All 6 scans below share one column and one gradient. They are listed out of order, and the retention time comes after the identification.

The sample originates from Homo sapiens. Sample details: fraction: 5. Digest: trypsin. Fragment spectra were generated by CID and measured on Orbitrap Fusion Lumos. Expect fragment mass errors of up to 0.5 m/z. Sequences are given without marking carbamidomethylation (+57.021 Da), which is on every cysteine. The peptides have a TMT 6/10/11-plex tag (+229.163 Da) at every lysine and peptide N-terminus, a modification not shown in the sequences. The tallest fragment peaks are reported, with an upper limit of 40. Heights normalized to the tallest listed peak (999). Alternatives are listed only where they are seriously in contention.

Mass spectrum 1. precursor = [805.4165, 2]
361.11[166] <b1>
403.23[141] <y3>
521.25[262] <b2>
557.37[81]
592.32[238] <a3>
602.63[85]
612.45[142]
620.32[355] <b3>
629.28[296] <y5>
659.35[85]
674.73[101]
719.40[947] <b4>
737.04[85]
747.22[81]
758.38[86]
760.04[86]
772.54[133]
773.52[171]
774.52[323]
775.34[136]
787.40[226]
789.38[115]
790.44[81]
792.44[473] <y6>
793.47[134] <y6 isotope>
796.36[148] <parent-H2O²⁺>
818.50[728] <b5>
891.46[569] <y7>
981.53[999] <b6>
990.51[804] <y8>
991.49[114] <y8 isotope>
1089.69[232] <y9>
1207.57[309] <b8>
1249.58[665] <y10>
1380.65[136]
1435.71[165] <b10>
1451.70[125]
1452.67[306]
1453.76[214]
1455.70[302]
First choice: MCVVVYPEVER
Confidence: confident
Eluted at 83.6 min

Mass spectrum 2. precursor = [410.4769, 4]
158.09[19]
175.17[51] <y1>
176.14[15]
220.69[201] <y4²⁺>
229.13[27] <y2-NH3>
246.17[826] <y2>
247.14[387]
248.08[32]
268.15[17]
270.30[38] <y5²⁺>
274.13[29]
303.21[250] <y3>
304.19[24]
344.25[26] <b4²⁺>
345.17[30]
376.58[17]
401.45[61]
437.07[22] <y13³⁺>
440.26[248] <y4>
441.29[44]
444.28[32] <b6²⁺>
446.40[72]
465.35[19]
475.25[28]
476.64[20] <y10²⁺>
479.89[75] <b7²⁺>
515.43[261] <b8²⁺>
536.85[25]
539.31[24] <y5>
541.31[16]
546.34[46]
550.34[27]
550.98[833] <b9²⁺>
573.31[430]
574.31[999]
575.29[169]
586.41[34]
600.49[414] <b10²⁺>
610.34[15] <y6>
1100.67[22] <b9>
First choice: TRAEAEAAAVHGAR
Confidence: confident
Eluted at 18.2 min

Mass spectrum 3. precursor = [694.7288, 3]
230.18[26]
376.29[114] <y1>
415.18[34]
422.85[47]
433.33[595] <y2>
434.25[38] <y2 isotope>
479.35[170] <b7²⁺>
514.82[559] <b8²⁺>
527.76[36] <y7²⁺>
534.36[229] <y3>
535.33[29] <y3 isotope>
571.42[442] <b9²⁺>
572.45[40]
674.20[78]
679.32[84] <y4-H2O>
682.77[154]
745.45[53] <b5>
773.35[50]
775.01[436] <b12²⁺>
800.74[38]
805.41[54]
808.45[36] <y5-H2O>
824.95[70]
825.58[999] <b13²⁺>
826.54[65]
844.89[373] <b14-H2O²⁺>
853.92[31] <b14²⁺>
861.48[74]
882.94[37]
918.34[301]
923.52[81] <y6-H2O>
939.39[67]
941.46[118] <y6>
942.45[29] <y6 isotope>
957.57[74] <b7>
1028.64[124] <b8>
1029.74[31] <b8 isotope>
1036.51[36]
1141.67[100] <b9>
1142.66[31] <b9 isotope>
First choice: TITAEVLAIDEYTGK
Confidence: confident
Eluted at 119.5 min

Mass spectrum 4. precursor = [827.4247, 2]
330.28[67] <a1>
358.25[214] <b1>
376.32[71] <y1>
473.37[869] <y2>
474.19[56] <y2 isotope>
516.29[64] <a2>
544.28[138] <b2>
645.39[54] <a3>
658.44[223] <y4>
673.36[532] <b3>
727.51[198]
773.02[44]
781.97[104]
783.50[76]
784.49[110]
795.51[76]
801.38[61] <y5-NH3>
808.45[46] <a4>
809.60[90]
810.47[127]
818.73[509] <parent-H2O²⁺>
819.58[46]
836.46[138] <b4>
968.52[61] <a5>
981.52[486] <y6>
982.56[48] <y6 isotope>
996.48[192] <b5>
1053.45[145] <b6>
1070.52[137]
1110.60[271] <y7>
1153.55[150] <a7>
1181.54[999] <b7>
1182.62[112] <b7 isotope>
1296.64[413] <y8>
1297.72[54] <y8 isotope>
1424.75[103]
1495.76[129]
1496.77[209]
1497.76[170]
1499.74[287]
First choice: QWEYCGQPK
Confidence: confident
Eluted at 54.0 min

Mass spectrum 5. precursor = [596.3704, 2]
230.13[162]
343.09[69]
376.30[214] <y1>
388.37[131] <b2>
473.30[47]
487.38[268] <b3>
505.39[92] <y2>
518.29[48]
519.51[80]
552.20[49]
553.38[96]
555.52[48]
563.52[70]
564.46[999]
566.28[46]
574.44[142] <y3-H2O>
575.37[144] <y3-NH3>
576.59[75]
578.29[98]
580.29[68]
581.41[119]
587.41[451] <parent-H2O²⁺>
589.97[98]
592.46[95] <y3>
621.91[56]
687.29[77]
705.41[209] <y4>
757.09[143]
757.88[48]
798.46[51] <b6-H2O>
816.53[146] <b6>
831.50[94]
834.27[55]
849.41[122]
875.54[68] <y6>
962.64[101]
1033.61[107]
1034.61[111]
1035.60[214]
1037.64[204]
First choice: SAVLSEK
Confidence: confident
Eluted at 43.0 min

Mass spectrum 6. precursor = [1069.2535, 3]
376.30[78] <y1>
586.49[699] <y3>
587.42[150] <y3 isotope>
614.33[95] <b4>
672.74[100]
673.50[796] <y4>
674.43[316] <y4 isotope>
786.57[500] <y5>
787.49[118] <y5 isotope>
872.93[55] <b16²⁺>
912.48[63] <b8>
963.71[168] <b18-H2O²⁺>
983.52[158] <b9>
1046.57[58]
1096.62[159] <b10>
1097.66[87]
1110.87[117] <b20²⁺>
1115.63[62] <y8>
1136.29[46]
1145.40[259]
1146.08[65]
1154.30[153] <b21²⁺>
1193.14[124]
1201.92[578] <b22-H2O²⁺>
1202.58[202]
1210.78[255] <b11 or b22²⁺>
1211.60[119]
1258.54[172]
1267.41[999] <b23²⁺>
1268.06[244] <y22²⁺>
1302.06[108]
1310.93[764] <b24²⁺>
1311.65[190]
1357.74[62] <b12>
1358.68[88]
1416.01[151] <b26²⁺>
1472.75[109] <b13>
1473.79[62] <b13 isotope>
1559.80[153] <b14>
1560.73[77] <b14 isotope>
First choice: LEAAGGPSALNFDSPSSLFESLISPIK
Confidence: confident
Eluted at 162.6 min